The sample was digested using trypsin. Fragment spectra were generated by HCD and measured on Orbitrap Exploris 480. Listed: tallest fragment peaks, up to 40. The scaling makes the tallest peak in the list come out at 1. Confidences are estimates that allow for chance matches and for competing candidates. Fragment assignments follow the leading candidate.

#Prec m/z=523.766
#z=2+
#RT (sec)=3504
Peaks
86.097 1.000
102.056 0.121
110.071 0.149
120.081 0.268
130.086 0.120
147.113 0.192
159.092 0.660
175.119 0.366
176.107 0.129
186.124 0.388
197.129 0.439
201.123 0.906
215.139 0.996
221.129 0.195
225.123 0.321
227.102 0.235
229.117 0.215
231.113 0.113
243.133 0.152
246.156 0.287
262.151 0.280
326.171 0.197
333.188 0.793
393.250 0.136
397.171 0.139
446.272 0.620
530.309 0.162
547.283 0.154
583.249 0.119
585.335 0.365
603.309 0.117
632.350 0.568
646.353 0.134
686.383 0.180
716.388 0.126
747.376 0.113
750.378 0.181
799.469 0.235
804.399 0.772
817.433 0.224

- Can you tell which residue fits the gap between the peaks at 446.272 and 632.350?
  That is a gap of 186.078, so it matches tryptophan (W) (residue mass 186.079).

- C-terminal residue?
  Arginine, i.e. R.

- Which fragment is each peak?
  175.119 y1 | 262.151 y2 | 333.188 y3 | 446.272 y4 | 632.350 y5 | 747.376 y6 | 804.399 y7 | 243.133 b2 | 225.123 b2-H2O | 397.171 b4-H2O | 583.249 b5-H2O | 102.056 a1 | 215.139 a2 | 86.097 immonium L/I | 159.092 immonium W

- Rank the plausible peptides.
  ELGDWLASR (99%)
Apparently also in the isolation window: DLTWHFVK, charge 2, m/z 523.28; its peaks: 147.113 y1 | 229.117 b2 | 393.250 y3 | 530.309 y4 | 716.388 y5 | 817.433 y6